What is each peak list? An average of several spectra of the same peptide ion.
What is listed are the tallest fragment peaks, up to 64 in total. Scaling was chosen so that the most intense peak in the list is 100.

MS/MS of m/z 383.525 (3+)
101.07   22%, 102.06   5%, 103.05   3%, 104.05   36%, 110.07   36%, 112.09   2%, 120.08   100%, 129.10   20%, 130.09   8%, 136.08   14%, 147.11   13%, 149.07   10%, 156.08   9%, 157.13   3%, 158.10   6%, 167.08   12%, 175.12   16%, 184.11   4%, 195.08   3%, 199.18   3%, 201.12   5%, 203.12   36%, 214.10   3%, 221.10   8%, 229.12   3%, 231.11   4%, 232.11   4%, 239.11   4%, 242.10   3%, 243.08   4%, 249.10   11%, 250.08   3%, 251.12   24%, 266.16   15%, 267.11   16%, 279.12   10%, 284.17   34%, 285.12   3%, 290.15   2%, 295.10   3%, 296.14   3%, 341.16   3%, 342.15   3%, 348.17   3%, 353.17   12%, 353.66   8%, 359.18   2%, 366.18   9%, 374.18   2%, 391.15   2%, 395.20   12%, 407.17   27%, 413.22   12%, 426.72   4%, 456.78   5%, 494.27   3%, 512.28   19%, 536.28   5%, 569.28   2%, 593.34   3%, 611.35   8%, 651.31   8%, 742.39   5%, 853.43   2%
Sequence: FMQMVVEHK
Confidence: 99%
Formula: C51H81N13O13S2
Intensity explained: 75%
Bonds covered: 7 of 8
Protein match: Xylose isomerase (xylA, P00944)
Protein positions: 212-220
Residues whose order the peaks leave open: F1-M2
Annotated peaks: 147.11 y1; 284.17 y2; 413.22 y3; 512.28 y4; 611.35 y5; 742.39 y6; 279.12 b2; 407.17 b3; 129.10 y1-H2O; 130.09 y1-NH3; 266.16 y2-H2O; 395.20 y3-H2O; 494.27 y4-H2O; 593.34 y5-H2O; 853.43 y7-NH3; 426.72 y7-H2O^2; 251.12 a2; 201.12 int VE-CO; 203.12 int MV-CO; 229.12 int VE; 231.11 int MV; 239.11 int EH-CO; 249.10 int EH-H2O; 267.11 int EH; 348.17 int VEH-H2O; 359.18 int QMV; 366.18 int VEH; 391.15 int MQM; 101.07 immonium Q; 102.06 immonium E; 104.05 immonium M; 110.07 immonium H; 120.08 immonium F

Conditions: Species: Escherichia coli. MS2 fragmentation method: HCD.